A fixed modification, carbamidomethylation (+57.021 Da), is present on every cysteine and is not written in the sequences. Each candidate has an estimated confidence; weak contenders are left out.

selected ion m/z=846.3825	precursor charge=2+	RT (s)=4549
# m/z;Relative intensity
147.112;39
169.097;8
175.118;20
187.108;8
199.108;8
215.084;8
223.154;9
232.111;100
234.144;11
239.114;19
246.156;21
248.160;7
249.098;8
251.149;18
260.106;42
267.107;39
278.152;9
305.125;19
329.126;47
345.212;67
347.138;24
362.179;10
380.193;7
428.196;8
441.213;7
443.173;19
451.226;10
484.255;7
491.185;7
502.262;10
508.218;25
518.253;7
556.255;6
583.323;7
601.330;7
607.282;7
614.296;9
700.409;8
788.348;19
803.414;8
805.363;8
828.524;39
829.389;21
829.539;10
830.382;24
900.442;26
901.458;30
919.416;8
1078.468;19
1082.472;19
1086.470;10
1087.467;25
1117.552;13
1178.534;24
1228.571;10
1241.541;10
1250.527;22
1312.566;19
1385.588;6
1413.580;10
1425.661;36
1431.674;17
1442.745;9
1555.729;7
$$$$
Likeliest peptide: HELAYCLGQMQDAR (0.99)
PTMs: only the fixed ones | Intensity explained: 27% | Backbone bonds with an ion: 7 of 13 | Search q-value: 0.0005 | Protein match: Deoxyhypusine hydroxylase (DOHH, Q9BU89) | Protein positions: 56-69 | Species: Homo sapiens | Residues whose order the peaks leave open: H1-E2, C6-L7, G8-D12
Assigned peaks:
175.118: y1
246.156: y2
805.363: y7
1078.468: y9
1241.541: y10
1312.566: y11
1425.661: y12
267.107: b2
380.193: b3
451.226: b4
614.296: b5
788.348: y7-NH3
900.442: y8-H2O
249.098: b2-H2O
362.179: b3-H2O
239.114: a2
508.218: LAYC internal

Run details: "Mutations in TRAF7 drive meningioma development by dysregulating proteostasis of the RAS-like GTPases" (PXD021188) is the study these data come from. The sample was taken from Homo sapiens. Conditions of this sample: material: primary meningeal cells; extract: tryptic digest, total proteome. The digestion used trypsin. Spectra were acquired on Q Exactive HF.